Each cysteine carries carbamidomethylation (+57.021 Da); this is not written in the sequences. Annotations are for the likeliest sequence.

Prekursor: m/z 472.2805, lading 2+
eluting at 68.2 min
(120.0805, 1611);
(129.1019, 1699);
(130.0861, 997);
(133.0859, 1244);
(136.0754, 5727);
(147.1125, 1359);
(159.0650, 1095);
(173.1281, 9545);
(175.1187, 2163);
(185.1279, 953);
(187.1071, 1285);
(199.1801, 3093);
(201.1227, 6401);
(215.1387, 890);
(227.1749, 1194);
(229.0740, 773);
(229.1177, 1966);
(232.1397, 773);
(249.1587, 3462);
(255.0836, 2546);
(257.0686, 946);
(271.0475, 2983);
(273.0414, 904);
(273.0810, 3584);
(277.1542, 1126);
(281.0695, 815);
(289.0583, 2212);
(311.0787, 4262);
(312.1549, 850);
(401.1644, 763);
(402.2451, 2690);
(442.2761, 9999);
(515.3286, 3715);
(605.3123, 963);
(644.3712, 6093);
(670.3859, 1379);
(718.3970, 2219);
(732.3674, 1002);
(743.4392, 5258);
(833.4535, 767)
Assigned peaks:
173.1281,a2
175.1187,y1
201.1227,b2
232.1397,y2
402.2451,y4
515.3286,y5
644.3712,y6
743.4392,y7
Sequences that fit:
1. SLVELAVGR (near certain)
Elemental formula: C41H74N12O13; Calculated mass: 942.5498 Da; Precursor mass error: -3.6 ppm; Backbone bonds with an ion: 6 of 8; From protein: Dual specificity mitogen-activated protein kinase kinase 2 (MAP2K2, P36507); Residues: 256-264; Protein's organism: Homo sapiens; Precursor neutral mass: 942.546 Da; Termini: one end was not made by the enzyme; Order not fixed by the main ion series: S1-L2, A6-V7

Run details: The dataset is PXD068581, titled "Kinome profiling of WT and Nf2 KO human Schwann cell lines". The origin of the sample is Homo sapiens. Experimental condition: strain: hTERT ipn02.3 2lambda Schwann cell line; material: cultured Schwann cells; genotype: NF2 knockout; clone: NF2 knockout clone 3; medium: DMEM with 10% fetal bovine serum; extract: multiplexed kinase inhibitor bead (MIB) enrichment. The digest was prepared with trypsin. Mass spectrometer Q Exactive HF, fragmentation HCD.